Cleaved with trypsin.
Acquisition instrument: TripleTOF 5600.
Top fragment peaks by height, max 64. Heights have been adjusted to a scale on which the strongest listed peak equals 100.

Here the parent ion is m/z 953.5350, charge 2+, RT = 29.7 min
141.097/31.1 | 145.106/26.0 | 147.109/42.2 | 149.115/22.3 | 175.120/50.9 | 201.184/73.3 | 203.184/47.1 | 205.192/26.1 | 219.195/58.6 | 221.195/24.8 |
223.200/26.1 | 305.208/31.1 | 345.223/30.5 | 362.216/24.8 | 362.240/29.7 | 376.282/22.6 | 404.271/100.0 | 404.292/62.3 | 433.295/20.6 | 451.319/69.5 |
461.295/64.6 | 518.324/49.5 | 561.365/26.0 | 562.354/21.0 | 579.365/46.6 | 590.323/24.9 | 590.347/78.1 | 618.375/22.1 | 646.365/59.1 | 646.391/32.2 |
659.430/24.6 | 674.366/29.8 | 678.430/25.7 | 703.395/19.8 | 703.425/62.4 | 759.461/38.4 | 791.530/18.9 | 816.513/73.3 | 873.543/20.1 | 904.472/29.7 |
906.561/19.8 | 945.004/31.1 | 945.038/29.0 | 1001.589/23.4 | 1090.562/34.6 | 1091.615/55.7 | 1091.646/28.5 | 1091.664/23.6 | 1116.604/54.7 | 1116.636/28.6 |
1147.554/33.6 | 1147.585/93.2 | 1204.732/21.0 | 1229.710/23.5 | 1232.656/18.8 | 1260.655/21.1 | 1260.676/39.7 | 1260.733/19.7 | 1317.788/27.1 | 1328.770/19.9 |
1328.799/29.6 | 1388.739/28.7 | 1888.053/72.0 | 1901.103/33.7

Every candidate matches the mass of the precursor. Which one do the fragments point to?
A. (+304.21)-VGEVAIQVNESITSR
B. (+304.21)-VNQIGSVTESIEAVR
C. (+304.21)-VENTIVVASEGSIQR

Answer: B ((+304.21)-VNQIGSVTESIEAVR).

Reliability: 99%
Annotated peaks:
175.12 y1
345.22 y3
904.47 y8
1090.56 y10
1147.59 y11
1260.68 y12
1388.74 y13
518.32 b2
646.39 b3
759.46 b4
1232.66 b9
376.28 a1
945.00 parent-NH3^2+
Further peaks fit a co-eluting peptide: (+304.21)-GVELLGQDLVQK(+304.21)/2 at m/z 954.06, with y1 451.32, b3 590.35, b4 703.43, y4 791.53, b5 816.51, b7 1001.59, b10 1328.77